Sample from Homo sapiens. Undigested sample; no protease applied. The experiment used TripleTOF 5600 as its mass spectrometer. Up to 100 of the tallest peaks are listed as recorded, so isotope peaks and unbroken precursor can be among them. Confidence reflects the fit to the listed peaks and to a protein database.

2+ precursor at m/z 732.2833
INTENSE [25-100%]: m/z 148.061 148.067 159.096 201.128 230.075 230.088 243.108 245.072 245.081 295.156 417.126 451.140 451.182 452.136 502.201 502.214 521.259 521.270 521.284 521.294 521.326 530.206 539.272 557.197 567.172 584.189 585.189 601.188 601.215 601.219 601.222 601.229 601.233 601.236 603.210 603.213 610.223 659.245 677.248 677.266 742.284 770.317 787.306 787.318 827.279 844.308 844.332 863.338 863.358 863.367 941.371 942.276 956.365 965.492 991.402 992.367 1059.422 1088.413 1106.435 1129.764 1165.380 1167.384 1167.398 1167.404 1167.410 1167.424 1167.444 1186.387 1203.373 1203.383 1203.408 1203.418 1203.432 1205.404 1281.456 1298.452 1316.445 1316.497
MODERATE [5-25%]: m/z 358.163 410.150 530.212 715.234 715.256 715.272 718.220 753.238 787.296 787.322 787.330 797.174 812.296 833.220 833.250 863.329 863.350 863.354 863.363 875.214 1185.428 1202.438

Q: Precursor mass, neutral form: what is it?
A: The m/z less the proton mass (1.00728), all multiplied by 2, is 1462.552 Da.

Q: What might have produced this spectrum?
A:
- DNQNEWGDEDLE: 0.99

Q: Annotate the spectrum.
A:
148.061,y1
230.075,b2
358.163,y3-H2O
584.189,b5-NH3
585.189,b5-NH3 M+1
601.222,b5
659.245,y6-H2O
677.266,y6
787.296,b6
827.279,b7-NH3
844.332,b7
863.338,y7
992.367,y8
1088.413,b9
1106.435,y9
1185.428,b10-H2O
1186.387,b10-NH3
1203.418,b10
1316.497,b11

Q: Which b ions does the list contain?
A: b2, b5, b6, b7, b9, b10 and b11.

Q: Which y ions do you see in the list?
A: y1, y6, y7, y8 and y9.

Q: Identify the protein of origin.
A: Neurogenic locus notch homolog protein 1 (NOTCH1, P46531), residues 1808 to 1819.

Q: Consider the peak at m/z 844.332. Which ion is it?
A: For m/z 844.332, the assignment is b7: the first 7 residues (DNQNEWG), charge 1+.